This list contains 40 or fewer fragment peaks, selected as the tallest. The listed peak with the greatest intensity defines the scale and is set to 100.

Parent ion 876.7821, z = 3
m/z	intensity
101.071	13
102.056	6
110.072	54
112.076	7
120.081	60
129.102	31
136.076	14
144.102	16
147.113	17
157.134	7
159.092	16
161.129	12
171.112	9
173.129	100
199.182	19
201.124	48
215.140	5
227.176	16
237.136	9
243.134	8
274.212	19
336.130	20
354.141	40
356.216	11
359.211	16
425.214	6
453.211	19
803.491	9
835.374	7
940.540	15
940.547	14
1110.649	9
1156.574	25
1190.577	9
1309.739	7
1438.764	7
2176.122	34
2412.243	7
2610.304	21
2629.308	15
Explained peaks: no assignments
Proposed sequence: no peptide assigned

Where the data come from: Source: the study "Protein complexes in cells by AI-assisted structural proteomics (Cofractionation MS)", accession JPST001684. Source species: Bacillus subtilis subsp. subtilis str. 168. The sample: strain: 168. Cleavage enzyme: trypsin. Instrument of acquisition: Q Exactive.